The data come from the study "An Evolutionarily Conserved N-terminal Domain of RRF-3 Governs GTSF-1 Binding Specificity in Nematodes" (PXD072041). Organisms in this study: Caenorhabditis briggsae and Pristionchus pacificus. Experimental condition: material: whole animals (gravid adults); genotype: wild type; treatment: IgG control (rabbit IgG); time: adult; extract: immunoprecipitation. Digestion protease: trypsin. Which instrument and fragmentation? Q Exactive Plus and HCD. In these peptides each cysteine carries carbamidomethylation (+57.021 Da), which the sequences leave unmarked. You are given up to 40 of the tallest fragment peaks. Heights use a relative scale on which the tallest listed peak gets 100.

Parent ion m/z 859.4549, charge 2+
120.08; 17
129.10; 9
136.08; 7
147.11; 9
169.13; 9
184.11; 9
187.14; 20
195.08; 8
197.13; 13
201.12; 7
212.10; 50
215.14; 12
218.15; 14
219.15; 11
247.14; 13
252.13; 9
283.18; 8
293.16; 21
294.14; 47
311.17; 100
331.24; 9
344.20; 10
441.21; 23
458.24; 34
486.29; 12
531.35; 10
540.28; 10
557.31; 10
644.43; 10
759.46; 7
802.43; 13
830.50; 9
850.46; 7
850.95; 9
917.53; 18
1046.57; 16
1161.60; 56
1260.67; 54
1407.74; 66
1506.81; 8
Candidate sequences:
1. NPVFVDESADLSLLAK, probability 99%
Calculated mass: 1716.8934 Da; Cleavages seen: 14 of 15; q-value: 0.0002; Protein match: Aldehyde dehydrogenase (WBGene00095174, A0A454XKW4); Position in protein: 216-231; Species: Pristionchus pacificus; Measured neutral mass: 1716.895 Da
Peaks accounted for:
120.08; 17 "F immonium"
129.10; 9 "y1-H2O"
136.08; 7 "none"
147.11; 9 "y1"
169.13; 9 "internal-PV-CO"
184.11; 9 "a2"
187.14; 20 "none"
195.08; 8 "b2-NH3"
197.13; 13 "internal-PV"
201.12; 7 "y2-NH3"
212.10; 50 "b2"
215.14; 12 "none"
218.15; 14 "y2"
219.15; 11 "internal-VF-CO"
247.14; 13 "internal-VF"
252.13; 9 "none"
283.18; 8 "a3"
293.16; 21 "b3-H2O"
294.14; 47 "b3-NH3"
311.17; 100 "b3"
331.24; 9 "y3"
344.20; 10 "internal-PVF"
441.21; 23 "b4-NH3"
458.24; 34 "b4"
486.29; 12 "none"
531.35; 10 "y5"
540.28; 10 "b5-NH3"
557.31; 10 "b5"
644.43; 10 "y6"
759.46; 7 "y7"
802.43; 13 "y15++"
830.50; 9 "y8"
850.46; 7 "none"
850.95; 9 "precursor-NH3++"
917.53; 18 "y9"
1046.57; 16 "y10"
1161.60; 56 "y11"
1260.67; 54 "y12"
1407.74; 66 "y13"
1506.81; 8 "y14"